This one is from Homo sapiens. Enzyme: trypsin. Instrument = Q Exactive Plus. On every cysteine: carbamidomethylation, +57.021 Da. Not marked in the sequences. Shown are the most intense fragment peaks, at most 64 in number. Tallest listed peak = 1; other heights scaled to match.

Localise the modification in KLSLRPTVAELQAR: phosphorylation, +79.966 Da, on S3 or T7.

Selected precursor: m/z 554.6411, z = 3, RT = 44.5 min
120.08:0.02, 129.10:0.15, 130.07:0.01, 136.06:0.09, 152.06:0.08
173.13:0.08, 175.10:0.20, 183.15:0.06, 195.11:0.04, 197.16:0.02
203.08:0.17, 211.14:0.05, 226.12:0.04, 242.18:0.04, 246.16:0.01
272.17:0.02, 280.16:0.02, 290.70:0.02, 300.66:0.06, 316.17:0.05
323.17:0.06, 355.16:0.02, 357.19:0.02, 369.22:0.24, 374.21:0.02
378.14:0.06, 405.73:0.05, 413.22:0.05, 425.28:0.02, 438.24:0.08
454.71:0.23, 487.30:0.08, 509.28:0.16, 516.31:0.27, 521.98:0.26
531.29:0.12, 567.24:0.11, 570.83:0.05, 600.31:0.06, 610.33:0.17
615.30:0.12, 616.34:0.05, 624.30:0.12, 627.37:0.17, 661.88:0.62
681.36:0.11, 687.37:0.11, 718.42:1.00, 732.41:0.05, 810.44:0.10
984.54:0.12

Ion evidence (y10(2+) at 570.83, y11(2+) at 627.37 and y9 at 984.54) fits S3, not T7. The peptide is KLS(+79.97)LRPTVAELQAR, with the modification on S3.

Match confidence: very high, 99%
Peak identities: y2 (246.16) | y3 (374.21) | y4 (487.30) | y5 (616.34) | y6 (687.37) | y9 (984.54) | y10(2+) (570.83) | y11(2+) (627.37) | b2 (242.18) | y12-98(2+) (661.88) | y13-98(2+) (718.42) | b5-98(2+) (290.70) | precursor-98(3+) (521.98)